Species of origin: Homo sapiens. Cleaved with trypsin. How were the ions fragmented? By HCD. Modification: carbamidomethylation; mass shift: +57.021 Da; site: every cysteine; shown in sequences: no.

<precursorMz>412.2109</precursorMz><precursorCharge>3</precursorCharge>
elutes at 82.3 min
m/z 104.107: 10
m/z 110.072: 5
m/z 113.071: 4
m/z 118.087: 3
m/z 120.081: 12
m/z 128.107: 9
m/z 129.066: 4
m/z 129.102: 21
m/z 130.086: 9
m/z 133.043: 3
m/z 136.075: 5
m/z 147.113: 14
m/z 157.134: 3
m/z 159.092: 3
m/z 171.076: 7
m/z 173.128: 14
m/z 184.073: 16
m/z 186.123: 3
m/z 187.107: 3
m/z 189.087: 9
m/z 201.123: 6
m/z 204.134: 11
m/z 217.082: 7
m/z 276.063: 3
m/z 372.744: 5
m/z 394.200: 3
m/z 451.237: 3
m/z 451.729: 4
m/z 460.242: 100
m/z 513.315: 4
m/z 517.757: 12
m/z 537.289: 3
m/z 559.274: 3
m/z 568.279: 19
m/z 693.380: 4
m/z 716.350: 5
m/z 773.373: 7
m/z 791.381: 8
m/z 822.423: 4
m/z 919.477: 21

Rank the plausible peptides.
VTDPERFWGK - 99%

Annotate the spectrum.
147.113 y1, 204.134 y2, 693.380 y5, 822.423 y6, 919.477 y7, 460.242 y7^2, 517.757 y8^2, 568.279 y9^2, 201.123 b2, 129.102 y1-H2O, 130.086 y1-NH3, 186.123 y2-H2O, 187.107 y2-NH3, 451.237 y7-H2O^2, 451.729 y7-NH3^2, 559.274 y9-H2O^2, 173.128 a2, 189.087 int. TD-CO, 217.082 int. TD, 716.350 int. PERFW, 773.373 int. PERFWG, 120.081 immonium F, 159.092 immonium W

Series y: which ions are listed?
y1, y2, y5, y6, y7, y8 and y9.